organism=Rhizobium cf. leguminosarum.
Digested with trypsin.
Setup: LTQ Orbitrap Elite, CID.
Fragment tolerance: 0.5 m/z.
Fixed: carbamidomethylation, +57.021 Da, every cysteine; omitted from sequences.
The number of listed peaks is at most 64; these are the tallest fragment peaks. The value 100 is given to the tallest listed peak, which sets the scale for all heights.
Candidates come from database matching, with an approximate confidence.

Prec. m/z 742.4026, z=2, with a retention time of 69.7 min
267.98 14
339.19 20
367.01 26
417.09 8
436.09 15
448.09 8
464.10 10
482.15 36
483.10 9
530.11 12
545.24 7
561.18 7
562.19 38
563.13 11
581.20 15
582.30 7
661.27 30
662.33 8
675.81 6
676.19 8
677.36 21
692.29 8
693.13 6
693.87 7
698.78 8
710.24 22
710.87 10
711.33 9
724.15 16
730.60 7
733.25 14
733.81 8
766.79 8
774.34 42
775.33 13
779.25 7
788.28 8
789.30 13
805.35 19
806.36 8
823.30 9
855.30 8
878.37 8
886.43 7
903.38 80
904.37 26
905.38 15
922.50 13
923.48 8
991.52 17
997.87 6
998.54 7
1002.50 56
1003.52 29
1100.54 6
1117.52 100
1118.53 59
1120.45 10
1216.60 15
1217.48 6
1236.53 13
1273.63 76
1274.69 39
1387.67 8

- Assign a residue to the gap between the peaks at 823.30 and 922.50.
  Gap of 99.20 observed, consistent with residue mass 99.07 for valine (V).

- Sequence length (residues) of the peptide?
  Length: 14 residues.

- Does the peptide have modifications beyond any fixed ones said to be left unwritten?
  None.

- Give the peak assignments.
  y_4+	448.09
y_5+	562.19
y_6+	661.27
y_7+	774.34
y_8+	903.38
y_9+	1002.50
y_10+	1117.52
y_11+	1216.60
y_12+	1273.63
y_13++	693.87
b_3+	267.98
b_4+	367.01
b_5+	482.15
b_6+	581.20
b_7+	710.24
b_8+	823.30
b_9+	922.50
b_12+	1236.53
y_5-NH3+	545.24
y_8-NH3+	886.43
y_10-NH3+	1100.54
b_5-H2O+	464.10
b_7-H2O+	692.29
b_8-H2O+	805.35
a_4+	339.19
prec-H2O++	733.25
b_5+ isotope	483.10
y_5+ isotope	563.13
b_6+ isotope	582.30
y_6+ isotope	662.33
y_7+ isotope	775.33
b_8-H2O+ isotope	806.36
b_9+ isotope	923.48
y_9+ isotope	1003.52
y_10+ isotope	1118.53
y_11+ isotope	1217.48
y_12+ isotope	1274.69

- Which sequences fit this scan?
  PLGVDVELVNAETK
Match probability: 0.99

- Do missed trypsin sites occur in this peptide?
  None.

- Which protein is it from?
  Peptide ABC transporter substrate-binding protein (A4A59_30785, A0A154IB20, Rhizobium leguminosarum), residues 396 to 409 (shared; other genes: 14).